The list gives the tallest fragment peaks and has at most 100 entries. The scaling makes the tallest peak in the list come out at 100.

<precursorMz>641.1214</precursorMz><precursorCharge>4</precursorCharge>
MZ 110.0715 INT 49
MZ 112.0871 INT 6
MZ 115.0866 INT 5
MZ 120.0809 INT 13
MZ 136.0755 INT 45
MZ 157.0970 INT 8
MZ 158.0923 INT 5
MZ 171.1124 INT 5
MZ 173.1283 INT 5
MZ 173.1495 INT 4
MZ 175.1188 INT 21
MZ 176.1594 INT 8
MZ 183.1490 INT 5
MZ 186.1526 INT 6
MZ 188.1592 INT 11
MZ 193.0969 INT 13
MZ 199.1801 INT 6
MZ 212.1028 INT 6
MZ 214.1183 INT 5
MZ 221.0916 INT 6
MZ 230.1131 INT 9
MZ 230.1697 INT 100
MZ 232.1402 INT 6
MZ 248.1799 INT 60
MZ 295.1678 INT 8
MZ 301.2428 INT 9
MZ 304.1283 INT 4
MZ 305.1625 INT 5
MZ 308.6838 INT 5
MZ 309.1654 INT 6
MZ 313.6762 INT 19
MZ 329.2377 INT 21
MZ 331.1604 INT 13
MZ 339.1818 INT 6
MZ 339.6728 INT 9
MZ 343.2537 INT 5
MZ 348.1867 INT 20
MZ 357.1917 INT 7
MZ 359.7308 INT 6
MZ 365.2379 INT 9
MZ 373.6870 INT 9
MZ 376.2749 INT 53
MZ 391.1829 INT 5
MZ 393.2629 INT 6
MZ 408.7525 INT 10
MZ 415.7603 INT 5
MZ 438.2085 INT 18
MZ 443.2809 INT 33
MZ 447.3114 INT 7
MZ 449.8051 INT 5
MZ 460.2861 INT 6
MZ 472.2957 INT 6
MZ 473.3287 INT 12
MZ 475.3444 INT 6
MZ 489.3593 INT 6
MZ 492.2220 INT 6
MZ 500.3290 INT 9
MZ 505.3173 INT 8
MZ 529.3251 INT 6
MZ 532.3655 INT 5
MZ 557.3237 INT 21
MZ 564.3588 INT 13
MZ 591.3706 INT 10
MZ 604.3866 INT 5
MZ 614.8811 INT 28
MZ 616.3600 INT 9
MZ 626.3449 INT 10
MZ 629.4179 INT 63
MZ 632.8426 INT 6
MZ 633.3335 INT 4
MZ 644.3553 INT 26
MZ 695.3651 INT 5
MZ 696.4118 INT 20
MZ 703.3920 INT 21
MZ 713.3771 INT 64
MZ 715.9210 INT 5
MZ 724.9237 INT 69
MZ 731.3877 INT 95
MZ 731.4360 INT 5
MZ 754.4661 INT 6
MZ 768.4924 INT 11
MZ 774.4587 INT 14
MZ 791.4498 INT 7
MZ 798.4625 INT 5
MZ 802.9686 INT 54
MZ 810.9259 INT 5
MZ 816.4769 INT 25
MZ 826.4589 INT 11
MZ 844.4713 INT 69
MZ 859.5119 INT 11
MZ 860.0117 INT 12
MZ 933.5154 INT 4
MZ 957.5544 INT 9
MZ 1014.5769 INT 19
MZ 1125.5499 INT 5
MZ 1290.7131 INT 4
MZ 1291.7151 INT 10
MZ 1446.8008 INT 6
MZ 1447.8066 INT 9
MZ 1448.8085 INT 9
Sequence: [+229.1629]-VNNSSLIGVGYTQTLRPGVK[+229.1629] - 0.99
Modifications: a TMT 6/10/11-plex tag on the N-terminus and a TMT 6/10/11-plex tag on K20; Molecular formula: C108[13C]8H195N29[15N]2O33; Calculated monoisotopic mass: 2560.4743 Da; Precursor error: -6.9 ppm; Share of listed intensity explained: 67%; Backbone bonds with an ion: 19 of 19; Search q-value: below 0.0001; Order taken from the database: none
Interpreted peaks: Imm-R-NH3 112.0871; Imm-Y 136.0755; int(GV) 157.0970; int(IG) 171.1124; int(GY-CO) 193.0969; int(TQ-H2O) 212.1028; int(GVG) 214.1183; int(GY) 221.0916; int(TQ) 230.1131; tag ion 230.1697; a1 301.2428; b1 329.2377; int(TQT) 331.1604; y1 376.2749; y5^2 393.2629; b2 443.2809; y6^2 449.8051; y2 475.3444; y7^2 500.3290; a3 529.3251; y3 532.3655; b3 557.3237; y8^2 564.3588; y9^2 614.8811; a4 616.3600; b4-H2O 626.3449; y4 629.4179; b4 644.3553; y10^2 696.4118; a5 703.3920; b5-H2O 713.3771; y11-H2O^2 715.9210; y11^2 724.9237; b5 731.3877; y5-NH3 768.4924; y12^2 774.4587; y13^2 802.9686; a6 816.4769; b6-H2O 826.4589; b6 844.4713; y14^2 859.5119; y14^2 isotope 860.0117; b7 957.5544; b8 1014.5769

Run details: The sample was sourced from Equus caballus. The proteins had been digested by trypsin. These spectra were measured on Q Exactive HF.